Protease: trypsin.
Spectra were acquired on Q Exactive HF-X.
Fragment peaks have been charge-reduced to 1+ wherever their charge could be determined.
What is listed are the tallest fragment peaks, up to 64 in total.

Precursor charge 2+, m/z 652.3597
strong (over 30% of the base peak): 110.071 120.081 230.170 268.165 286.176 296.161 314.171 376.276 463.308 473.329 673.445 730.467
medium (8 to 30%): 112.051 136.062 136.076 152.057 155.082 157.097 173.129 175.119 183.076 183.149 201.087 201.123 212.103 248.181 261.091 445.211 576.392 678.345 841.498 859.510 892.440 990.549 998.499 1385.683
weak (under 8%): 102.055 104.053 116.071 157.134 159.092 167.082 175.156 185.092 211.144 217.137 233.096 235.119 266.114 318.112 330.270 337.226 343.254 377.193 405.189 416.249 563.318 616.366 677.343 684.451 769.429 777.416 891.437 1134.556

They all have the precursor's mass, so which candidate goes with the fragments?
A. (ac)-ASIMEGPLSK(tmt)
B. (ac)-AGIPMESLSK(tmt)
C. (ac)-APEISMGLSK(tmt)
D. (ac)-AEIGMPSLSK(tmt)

(ac)-ASIMEGPLSK(tmt), candidate A.

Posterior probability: 0.99
Peak annotations: {"tag ion": 230.170, "b3-H2O": 296.161, "y5": 730.467, "b3": 314.171, "y2": 463.308, "y4": 673.445, "y1": 376.276, "a3": 286.176, "internal GPL": 268.165, "y6": 859.510, "b2": 201.087, "y7": 990.549, "internal GP": 155.082, "internal ME": 261.091, "y3": 576.392, "b2-H2O": 183.076, "internal SI-CO": 173.129, "internal PL-CO": 183.149, "y6-H2O": 841.498, "b4": 445.211, "internal SI": 201.123, "immonium M": 104.053, "internal MEG": 318.112, "internal ME-CO": 233.096, "internal PL": 211.144, "immonium E": 102.055}